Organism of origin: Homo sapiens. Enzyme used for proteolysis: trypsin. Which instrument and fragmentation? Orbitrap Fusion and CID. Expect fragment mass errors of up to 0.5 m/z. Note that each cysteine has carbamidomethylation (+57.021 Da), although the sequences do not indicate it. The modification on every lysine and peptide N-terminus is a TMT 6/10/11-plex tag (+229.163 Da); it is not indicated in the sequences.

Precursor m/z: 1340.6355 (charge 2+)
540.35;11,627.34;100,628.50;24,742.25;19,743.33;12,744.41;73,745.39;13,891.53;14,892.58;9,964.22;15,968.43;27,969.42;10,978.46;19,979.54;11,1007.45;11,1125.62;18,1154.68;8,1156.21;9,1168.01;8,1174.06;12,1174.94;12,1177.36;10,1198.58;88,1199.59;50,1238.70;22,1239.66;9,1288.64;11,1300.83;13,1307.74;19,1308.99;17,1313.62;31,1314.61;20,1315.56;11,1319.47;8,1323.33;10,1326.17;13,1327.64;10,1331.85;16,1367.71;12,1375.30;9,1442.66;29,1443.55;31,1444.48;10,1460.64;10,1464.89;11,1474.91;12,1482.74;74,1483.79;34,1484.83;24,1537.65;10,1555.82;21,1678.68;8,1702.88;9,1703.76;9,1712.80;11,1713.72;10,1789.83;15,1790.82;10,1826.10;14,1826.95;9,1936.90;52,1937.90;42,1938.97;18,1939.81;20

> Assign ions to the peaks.
540.35 is y4, 627.34 is y5, 628.50 is y5 iso1, 742.25 is y6, 743.33 is y6 iso1, 744.41 is b5, 745.39 is b5 iso1, 891.53 is b6, 892.58 is b6 iso1, 968.43 is y8, 969.42 is y8 iso1, 978.46 is b7, 979.54 is b7 iso1, 1125.62 is b8, 1198.58 is y10, 1199.59 is y10 iso1, 1238.70 is b9, 1239.66 is b9 iso1, 1313.62 is y11, 1314.61 is y11 iso1, 1331.85 is precursor-H2O++, 1367.71 is b10, 1442.66 is y12, 1443.55 is y12 iso1, 1482.74 is b11, 1483.79 is b11 iso1, 1555.82 is y13, 1702.88 is y14, 1703.76 is y14 iso1, 1712.80 is b13, 1713.72 is b13 iso1, 1789.83 is y15, 1790.82 is y15 iso1, 1936.90 is y16, 1937.90 is y16 iso1, 1938.97 is b15, 1939.81 is b15 iso1

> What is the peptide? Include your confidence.
* SPSQDFSFIEDTEILDSAMYR, probability 0.99

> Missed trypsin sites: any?
Missed sites: 0.

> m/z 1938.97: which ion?
m/z 1938.97 is b15: the first 15 residues (SPSQDFSFIEDTEIL), charge 1+.